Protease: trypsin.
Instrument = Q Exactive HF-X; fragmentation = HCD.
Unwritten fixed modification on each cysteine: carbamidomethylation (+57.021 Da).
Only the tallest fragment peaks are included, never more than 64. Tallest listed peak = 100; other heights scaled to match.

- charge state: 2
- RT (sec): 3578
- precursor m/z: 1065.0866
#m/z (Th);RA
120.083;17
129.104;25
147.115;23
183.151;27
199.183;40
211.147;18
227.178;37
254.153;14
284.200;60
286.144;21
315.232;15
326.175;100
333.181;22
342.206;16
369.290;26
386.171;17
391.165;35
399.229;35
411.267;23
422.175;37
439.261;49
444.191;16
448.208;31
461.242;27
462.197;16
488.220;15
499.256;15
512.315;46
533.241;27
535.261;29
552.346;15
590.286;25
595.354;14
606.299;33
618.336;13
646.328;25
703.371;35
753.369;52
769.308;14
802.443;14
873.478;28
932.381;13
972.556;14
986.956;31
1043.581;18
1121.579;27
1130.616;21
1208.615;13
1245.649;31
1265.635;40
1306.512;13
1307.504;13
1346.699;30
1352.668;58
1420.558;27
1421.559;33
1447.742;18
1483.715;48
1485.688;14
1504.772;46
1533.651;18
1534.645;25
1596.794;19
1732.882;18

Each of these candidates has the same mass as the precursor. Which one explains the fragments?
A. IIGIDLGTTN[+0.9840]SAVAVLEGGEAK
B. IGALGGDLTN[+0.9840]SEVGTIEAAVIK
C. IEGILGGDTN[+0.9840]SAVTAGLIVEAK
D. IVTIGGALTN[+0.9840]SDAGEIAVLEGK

A, that is, IIGIDLGTTN[+0.9840]SAVAVLEGGEAK.

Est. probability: 0.99
Peak assignments: 147.115: y1+ | 461.242: y5+ | 590.286: y6+ | 703.371: y7+ | 802.443: y8+ | 873.478: y9+ | 972.556: y10+ | 1043.581: y11+ | 1130.616: y12+ | 1245.649: y13+ | 1346.699: y14+ | 1447.742: y15+ | 1504.772: y16+ | 1732.882: y18+ | 227.178: b2+ | 284.200: b3+ | 512.315: b5+ | 129.104: y1-H2O+ | 199.183: a2+ | 286.144: int(GID) | 342.206: int(IDL) | 399.229: int(IGID)